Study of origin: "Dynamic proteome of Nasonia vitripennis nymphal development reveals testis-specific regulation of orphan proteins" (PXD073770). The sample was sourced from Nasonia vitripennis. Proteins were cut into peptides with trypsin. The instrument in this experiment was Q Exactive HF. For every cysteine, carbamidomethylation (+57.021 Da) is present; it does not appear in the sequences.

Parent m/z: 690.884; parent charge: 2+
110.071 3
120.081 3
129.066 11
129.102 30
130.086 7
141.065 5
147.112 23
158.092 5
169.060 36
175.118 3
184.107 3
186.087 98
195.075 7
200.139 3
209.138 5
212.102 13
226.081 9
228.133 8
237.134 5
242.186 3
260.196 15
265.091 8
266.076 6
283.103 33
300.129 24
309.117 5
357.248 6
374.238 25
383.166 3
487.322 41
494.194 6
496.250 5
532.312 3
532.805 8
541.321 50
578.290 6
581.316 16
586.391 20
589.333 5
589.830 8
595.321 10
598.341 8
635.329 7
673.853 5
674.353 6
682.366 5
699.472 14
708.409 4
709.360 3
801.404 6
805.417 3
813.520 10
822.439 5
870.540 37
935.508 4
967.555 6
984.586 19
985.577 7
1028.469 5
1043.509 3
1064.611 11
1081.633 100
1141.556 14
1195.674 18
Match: GQNPNGNLVLNLK
Chance of being right: 99%
Modifications: none | Monoisotopic mass: 1379.7521 Da | Cleavages seen: 11 of 12 | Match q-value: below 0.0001 | Protein match: Apolipophorins (100120378, A0A7M7G5E8) | Protein positions: 1421-1433 | Organism: Nasonia vitripennis | Measured neutral mass: 1379.753 Da
Fragment ions:
ion	m/z
y1	147.112
y2	260.196
y3	374.238
y4	487.322
y5	586.391
y6	699.472
y7	813.520
y8	870.540
y9	984.586
y10	1081.633
y10(2+)	541.321
y11	1195.674
y11(2+)	598.341
b2	186.087
b3	300.129
y1-H2O	129.102
y1-NH3	130.086
y2-H2O	242.186
y9-NH3	967.555
y10-NH3	1064.611
y10-NH3(2+)	532.805
y11-NH3(2+)	589.830
b2-NH3	169.060
b3-NH3	283.103
b5-NH3	494.194
a2	158.092
precursor-NH3(2+)	682.366
internal-NP-CO	184.107
internal-NL-CO	200.139
internal-NP	212.102
internal-NL	228.133
internal-NPNG	383.166
internal-PNGNL	496.250
internal-PNGNLV	595.321